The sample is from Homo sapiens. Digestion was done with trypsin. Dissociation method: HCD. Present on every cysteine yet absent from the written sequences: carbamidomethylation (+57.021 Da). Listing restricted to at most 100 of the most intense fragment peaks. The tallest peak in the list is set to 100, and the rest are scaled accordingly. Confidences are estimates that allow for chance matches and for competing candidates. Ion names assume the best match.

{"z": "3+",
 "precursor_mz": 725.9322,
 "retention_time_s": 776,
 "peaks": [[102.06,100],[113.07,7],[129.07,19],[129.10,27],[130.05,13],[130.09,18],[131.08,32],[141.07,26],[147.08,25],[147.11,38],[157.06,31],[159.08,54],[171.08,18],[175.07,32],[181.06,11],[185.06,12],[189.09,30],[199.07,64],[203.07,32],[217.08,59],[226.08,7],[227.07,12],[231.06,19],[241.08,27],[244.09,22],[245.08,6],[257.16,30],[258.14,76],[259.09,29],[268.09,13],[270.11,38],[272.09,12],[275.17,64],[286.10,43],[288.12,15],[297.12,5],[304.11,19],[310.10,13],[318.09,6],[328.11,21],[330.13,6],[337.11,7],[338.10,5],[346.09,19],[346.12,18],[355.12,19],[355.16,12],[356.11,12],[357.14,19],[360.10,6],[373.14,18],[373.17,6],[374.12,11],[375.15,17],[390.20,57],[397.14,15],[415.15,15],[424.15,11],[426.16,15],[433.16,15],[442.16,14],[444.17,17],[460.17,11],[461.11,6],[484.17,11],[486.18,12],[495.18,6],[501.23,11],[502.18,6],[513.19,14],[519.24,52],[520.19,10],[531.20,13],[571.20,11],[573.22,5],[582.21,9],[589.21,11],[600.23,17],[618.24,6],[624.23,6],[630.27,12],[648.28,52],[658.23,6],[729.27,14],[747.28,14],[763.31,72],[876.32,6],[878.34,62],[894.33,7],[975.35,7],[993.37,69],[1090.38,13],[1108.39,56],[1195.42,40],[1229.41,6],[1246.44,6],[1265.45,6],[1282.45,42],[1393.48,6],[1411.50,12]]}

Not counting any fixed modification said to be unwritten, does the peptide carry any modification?
No, nothing to report.

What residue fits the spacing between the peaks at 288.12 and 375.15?
A residue mass of 87.03, that of serine (S), matches the observed gap of 87.03.

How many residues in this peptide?
Peptide length = 20 residues.

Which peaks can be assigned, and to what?
y1 = 147.11, y2 = 275.17, y3 = 390.20, y4 = 519.24, y5 = 648.28, y6 = 763.31, y7 = 878.34, y8 = 993.37, y9 = 1108.39, y10 = 1195.42, y11 = 1282.45, y12 = 1411.50, b2 = 159.08, b3 = 288.12, b4 = 375.15, b9 = 894.33, y1-H2O = 129.10, y1-NH3 = 130.09, y2-H2O = 257.16, y2-NH3 = 258.14, y3-NH3 = 373.17, y4-H2O = 501.23, y5-H2O = 630.27, y8-H2O = 975.35, y9-H2O = 1090.38, y10-H2O++ = 589.21, y12-H2O = 1393.48, b2-H2O = 141.07, b3-H2O = 270.11, b4-H2O = 357.14, b5-H2O = 444.17, b6-H2O = 531.20, b7-H2O = 618.24, b8-H2O = 747.28, b9-H2O = 876.32, a2 = 131.08, internal SS-CO = 147.08, internal SS-H2O = 157.06, internal SS = 175.07, internal SD-H2O = 185.06, internal SE-CO = 189.09, internal SE-H2O = 199.07, internal SD = 203.07, internal SE = 217.08, internal DE-H2O = 227.07, internal DD = 231.06, internal EE-H2O = 241.08, internal DQ = 244.09, internal DE = 245.08, internal EE = 259.09, internal SES-H2O = 286.10, internal SES = 304.11, internal SDD = 318.09, internal SEE-H2O = 328.11, internal DDD = 346.09, internal SEE = 346.12, internal EDQ-H2O = 355.12, internal DEE-H2O = 356.11, internal DDE = 360.10, internal EDQ = 373.14, internal DEE = 374.12, internal SSEE = 433.16, internal DDDD = 461.11, internal EEDQ = 502.18, imm. E = 102.06

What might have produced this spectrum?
{"ASESSSSEESSDDDDEEDQK": 0.99}

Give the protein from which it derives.
Nucleolar and coiled-body phosphoprotein 1 (NOLC1, Q14978), residues 123 to 142.

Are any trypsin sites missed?
Missed sites: 0.